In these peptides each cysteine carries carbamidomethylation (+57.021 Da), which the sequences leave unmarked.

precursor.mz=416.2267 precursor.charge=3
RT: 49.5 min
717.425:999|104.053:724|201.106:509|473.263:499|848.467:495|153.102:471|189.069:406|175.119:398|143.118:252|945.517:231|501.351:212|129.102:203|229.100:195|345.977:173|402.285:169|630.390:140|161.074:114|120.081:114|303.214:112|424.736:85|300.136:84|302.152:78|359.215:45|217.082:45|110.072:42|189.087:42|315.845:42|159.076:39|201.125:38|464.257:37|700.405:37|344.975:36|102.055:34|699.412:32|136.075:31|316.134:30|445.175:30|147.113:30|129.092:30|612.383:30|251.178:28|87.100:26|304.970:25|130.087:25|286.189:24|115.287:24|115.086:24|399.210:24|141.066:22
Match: MGLPMSEVVKR
Confidence: firm, 99%
Formula: C53H95N15O15S2
Bond coverage: 9 of 10
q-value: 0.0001
Organism: Dreissena polymorpha
Residues the ladder does not order: M1-G2
Fragment assignments: y1 175.12 | y2 303.21 | y3 402.29 | y4 501.35 | y4++ 251.18 | y5 630.39 | y6 717.43 | y6++ 359.22 | y7 848.47 | y7++ 424.74 | y8 945.52 | y8++ 473.26 | y8+++ 315.85 | b2 189.07 | b3 302.15 | b4 399.21 | y2-NH3 286.19 | y5-H2O 612.38 | y6-H2O 699.41 | y6-NH3 700.41 | y8-H2O++ 464.26 | a2 161.07 | int SE-CO 189.09 | int PM-CO 201.11 | int SE 217.08 | int PM 229.10 | int PMS 316.13 | int PMSE 445.18 | immonium E 102.06 | immonium M 104.05

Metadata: The biological material was derived from Dreissena polymorpha. Proteolytic enzyme: trypsin. MS instrument: Q Exactive HF.